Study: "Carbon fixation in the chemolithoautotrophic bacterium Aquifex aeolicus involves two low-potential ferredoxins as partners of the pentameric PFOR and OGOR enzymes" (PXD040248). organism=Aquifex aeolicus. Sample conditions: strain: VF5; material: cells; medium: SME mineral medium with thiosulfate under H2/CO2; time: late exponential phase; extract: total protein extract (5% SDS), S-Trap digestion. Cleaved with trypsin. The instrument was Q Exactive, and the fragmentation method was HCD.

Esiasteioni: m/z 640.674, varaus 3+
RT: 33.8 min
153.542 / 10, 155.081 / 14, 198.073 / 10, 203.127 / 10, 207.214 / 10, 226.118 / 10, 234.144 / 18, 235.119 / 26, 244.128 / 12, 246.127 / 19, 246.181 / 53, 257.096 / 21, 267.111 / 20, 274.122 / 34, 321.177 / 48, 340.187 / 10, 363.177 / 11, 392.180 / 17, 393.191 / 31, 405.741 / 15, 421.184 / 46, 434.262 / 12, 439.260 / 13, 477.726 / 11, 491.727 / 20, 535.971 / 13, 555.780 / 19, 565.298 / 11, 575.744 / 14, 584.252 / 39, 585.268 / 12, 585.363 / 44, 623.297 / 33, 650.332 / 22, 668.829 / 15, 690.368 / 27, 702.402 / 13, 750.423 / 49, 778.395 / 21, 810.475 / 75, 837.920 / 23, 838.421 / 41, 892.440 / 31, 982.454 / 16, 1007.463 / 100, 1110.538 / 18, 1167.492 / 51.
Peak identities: y2 246.181; y5 585.363; y7 810.475; y7 2+ 405.741; y13 2+ 750.423; b2 155.081; b4 421.184; b7 2+ 392.180; b9 982.454; b9 2+ 491.727; b10 1110.538; b10 2+ 555.780; b15 2+ 837.920; a4 393.191; PLE internal 340.187; PHQ internal 363.177; PQPLE internal 565.298; PHQAQK internal 690.368; b15 2+ isotope 838.421
Possible sequences:
#1 GPEHPHQAQKPQPLEVK, 90%
Formula: C85H134N26O25
Explained intensity: 45%
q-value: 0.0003
Protein match: Large ribosomal subunit protein uL13 (rplM, O67722)
Protein positions: 127-143